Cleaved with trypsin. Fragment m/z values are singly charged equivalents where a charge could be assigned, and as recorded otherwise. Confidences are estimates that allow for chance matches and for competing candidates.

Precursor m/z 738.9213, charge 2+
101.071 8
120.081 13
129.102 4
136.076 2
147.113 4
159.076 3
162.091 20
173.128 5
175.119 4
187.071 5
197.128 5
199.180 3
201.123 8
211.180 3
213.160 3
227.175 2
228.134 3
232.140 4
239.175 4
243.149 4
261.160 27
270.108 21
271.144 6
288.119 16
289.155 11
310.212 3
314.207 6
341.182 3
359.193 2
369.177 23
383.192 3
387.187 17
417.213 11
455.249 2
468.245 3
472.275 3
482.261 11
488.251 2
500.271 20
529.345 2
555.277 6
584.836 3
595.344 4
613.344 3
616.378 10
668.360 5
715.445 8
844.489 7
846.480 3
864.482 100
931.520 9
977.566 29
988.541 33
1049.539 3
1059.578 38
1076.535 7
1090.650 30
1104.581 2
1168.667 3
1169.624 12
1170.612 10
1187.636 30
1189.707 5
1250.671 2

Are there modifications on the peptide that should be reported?
No reportable modification.

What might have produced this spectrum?
- DATVLIPVLSSFSK (0.99)

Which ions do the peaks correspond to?
147.113 y1; 468.245 y4; 555.277 y5; 668.360 y6; 864.482 y8; 977.566 y9; 1090.650 y10; 1189.707 y11; 187.071 b2; 288.119 b3; 387.187 b4; 500.271 b5; 129.102 y1-H2O; 270.108 b3-H2O; 369.177 b4-H2O; 482.261 b5-H2O; 595.344 b6-H2O; 159.076 a2; 359.193 a4; 472.275 a5; 173.128 int(TV-CO); 197.128 int(PV); 199.180 int(LI-CO); 201.123 int(TV); 213.160 int(VL); 227.175 int(LI); 310.212 int(IPV); 314.207 int(TVL); 120.081 imm. F

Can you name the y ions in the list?
y1, y4, y5, y6, y8, y9, y10 and y11.